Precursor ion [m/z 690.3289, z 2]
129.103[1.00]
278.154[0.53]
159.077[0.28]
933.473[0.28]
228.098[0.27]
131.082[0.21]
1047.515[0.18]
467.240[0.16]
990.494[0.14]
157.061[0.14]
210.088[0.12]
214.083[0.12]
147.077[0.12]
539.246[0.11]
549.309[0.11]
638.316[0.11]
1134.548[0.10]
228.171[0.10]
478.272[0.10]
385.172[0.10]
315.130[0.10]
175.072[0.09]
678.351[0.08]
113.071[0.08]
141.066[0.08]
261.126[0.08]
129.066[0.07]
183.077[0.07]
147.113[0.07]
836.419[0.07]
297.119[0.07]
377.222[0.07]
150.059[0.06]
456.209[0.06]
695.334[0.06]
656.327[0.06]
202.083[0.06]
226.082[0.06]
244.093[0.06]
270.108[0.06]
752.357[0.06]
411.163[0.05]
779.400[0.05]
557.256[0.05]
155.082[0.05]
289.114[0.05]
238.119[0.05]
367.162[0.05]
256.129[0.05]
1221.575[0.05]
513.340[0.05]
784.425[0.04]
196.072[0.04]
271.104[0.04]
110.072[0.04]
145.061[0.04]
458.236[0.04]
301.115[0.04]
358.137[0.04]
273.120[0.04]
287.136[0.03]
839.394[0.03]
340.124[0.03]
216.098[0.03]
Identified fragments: y2+ 278.154, b2+ 159.077, y9+ 933.473, b3-H2O+ 228.098, a2+ 131.082, y11+ 1047.515, y9++ 467.240, y10+ 990.494, int SS-H2O 157.061, int SS-CO 147.077, y5+ 549.309, y12+ 1134.548, int VK 228.171, y4+ 478.272, int PGTE 385.172, b4-H2O+ 315.130, int SS 175.072, y6+ 678.351, b2-H2O+ 141.066, y2-NH3+ 261.126, y8+ 836.419, y3+ 377.222, y1+ 150.059, int PGTEA 456.209, int SGG 202.083, y7+ 779.400, int PGTEAT 557.256, int GP 155.082, int SSGG 289.114, int PGT-H2O 238.119, int PGT 256.129, y13+ 1221.575, int SG 145.061, y9-H2O++ 458.236
Likeliest peptide: ASSSGGPGTEATVKM
Probability correct: 0.99
PTMs: none
Error: +2.5 ppm
Backbone bonds with an ion: 13 of 14
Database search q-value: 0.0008
Observed mass: 1378.643 Da
Peptide ends: one end was not made by the enzyme
Residues the ladder does not order: A1-S2

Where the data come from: The specimen is from Nitrospira moscoviensis. Conditions of this sample: strain: M-1; genome: NZ_CP011801.1; material: cells; medium: NOB mineral salts medium with nitrite; setting: membrane bioreactor, steady state; extract: membrane protein fraction (DDM solubilised). The protease here was chymotrypsin. The experiment used Q Exactive as its mass spectrometer.